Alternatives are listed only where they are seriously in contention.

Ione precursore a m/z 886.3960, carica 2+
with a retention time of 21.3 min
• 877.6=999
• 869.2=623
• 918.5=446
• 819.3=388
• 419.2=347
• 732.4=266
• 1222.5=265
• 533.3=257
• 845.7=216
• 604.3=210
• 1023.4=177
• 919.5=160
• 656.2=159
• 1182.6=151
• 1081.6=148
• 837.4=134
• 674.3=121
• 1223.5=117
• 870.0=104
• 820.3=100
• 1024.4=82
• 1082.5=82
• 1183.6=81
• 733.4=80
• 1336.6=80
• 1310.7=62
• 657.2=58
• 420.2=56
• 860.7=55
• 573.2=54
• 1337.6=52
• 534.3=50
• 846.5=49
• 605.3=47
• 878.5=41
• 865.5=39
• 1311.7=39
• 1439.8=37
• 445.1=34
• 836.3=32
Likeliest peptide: (cam)-QM(ox)EQTYWQANPFR, probability 45%; else QM(ox)E(cam)QTYWQANPFR, probability 20%; else other, probability 35%
Annotated peaks for the first candidate:
y3 419.2
y3 13C 420.2
b3-NH3 445.1
y4 533.3
y4 13C 534.3
b4-NH3 573.2
y5 604.3
y5 13C 605.3
y10++ 656.2
b5-NH3 674.3
y6 732.4
y6 13C 733.4
b6-H2O 836.3
b6-NH3 837.4
p-H2O++ 877.6
y7 918.5
y7 13C 919.5
b7-NH3 1023.4
b7-NH3 13C 1024.4
y8 1081.6
y8 13C 1082.5
y9 1182.6
y9 13C 1183.6
b9-NH3 1222.5
b9-NH3 13C 1223.5
y10 1310.7
y10 13C 1311.7
b10-NH3 1336.6
b10-NH3 13C 1337.6
y11 1439.8

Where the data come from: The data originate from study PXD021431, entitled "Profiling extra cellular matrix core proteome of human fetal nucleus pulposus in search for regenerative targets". The sample derives from Homo sapiens. Sample details: material: nucleus pulposus tissue; extract: total protein (RIPA and 2% SDS), SDS-PAGE pre-fractionated. The proteins had been digested by trypsin. Setup: LTQ Orbitrap Velos, CID. Fragments were measured at unit resolution, so match them within 0.5 m/z.